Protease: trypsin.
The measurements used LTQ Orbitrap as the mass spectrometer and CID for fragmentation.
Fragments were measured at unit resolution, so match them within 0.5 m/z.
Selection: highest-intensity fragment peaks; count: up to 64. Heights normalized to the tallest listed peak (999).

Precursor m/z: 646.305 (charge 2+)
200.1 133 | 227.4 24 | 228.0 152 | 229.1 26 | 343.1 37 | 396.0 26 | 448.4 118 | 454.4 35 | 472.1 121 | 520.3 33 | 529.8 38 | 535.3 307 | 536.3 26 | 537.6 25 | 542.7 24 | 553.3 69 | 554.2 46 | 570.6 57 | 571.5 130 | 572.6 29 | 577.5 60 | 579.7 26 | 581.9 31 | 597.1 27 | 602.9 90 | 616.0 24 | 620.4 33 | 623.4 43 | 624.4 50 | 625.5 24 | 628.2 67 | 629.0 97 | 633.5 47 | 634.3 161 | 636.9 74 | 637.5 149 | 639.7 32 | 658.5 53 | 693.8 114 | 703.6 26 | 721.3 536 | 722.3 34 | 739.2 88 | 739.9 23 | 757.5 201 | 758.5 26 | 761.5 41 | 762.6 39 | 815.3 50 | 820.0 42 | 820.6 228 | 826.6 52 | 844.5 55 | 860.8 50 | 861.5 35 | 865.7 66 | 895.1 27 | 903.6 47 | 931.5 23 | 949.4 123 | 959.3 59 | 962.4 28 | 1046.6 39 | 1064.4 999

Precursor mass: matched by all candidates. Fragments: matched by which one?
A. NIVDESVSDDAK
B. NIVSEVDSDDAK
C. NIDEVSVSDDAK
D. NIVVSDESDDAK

C
The b and y ions that match come to 11 for A, 7 for B, 15 for C and 8 for D.

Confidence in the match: very high, 99%
Identified fragments:
200.1	a2 or y2-18
228.0	b2
343.1	b3
448.4	y4
472.1	b4
535.3	y5
536.3	y5 M+1
553.3	b5-18
571.5	b5
572.6	b5 M+1
634.3	y6
637.5	p-18^2
721.3	y7
722.3	y7 M+1
739.2	b7-18
757.5	b7
758.5	b7 M+1
820.6	y8
844.5	b8
949.4	y9
1064.4	y10